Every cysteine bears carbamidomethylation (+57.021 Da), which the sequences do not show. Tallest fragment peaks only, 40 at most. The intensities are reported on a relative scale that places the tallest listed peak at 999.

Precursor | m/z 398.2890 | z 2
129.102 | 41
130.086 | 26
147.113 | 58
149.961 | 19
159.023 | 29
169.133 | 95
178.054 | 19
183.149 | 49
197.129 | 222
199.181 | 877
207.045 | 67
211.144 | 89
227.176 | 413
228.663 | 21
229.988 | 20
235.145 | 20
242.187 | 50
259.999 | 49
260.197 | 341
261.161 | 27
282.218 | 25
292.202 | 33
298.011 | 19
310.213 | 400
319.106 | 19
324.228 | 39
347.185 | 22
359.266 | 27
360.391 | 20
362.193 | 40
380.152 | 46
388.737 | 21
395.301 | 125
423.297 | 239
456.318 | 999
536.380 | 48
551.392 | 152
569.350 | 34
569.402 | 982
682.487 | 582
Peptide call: ILLPVIK, 0.99
Mods: none | Elemental formula: C40H74N8O8 | Error: +0.6 ppm | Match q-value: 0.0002 | Source protein: Phosphoribosylamine--glycine ligase (purD, A0A916P4V0) | Residues: 249-255 | Order taken from the database: none
Peak identities:
mz,ion
147.113,y1
260.197,y2
359.266,y3
456.318,y4
228.663,y4^2
569.402,y5
682.487,y6
227.176,b2
536.380,b5
129.102,y1-H2O
130.086,y1-NH3
242.187,y2-H2O
199.181,a2
169.133,internal PV-CO
183.149,internal LP-CO
197.129,internal PV
211.144,internal LP
310.213,internal LPV
324.228,internal LLP
423.297,internal LLPV

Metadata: Sample: Dehalococcoides mccartyi CBDB1. The study examines how the proteome and the lysine acetylome of the organohalide-respiring bacterium Dehalococcoides mccartyi strain CBDB1 change across growth phases when it grows on 1,2,3-trichlorobenzene. Triplicate cultures were harvested in exponential and stationary phase. A second experiment also covered the inoculum and a control culture without electron acceptor, alongside transcript quantification of reductive dehalogenase genes. Sample conditions: strain: CBDB1; material: cells; medium: carbonate-buffered synthetic medium with acetate, hydrogen and 1,2,3-trichlorobenzene. The protease here was trypsin.